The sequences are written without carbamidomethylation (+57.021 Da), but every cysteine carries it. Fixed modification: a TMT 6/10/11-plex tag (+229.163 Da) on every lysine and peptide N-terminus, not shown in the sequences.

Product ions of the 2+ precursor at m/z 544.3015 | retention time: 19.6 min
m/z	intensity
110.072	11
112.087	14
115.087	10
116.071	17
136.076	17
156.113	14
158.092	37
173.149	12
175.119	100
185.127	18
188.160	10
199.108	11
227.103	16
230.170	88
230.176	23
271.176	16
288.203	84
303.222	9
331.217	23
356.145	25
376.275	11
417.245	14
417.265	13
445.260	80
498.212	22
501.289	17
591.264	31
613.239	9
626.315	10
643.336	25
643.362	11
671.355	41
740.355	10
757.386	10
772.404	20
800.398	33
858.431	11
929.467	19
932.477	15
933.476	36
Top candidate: TNPEELR
Certainty: secure, 99%
Mods: only the fixed ones
Calculated mass: 1086.5872 Da
Error: +1.1 ppm
Share of listed intensity explained: 69%
Backbone bonds with an ion: 5 of 6
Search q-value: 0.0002
Precursor neutral mass: 1086.588 Da
Stretches of unproven order: P3-E4
Identified fragments:
112.087  imm(R-NH3)
158.092  y1-NH3
175.119  y1
199.108  internal PE-CO
227.103  internal PE
230.170  cleaved tag
271.176  y2-NH3
288.203  y2
303.222  a1
331.217  b1
356.145  internal PEE
417.245  y3
417.265  a2
445.260  b2
626.315  y5-NH3
643.336  y5
643.362  a4
671.355  b4
740.355  y6-NH3
757.386  y6
772.404  a5
800.398  b5

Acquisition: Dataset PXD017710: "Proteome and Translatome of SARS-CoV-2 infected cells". The sample was obtained from Homo sapiens. Sample conditions: run type: fraction series; material: cells; fraction: 1. Digestion protease: trypsin. The spectra come from Q Exactive HF, and fragmentation was by HCD.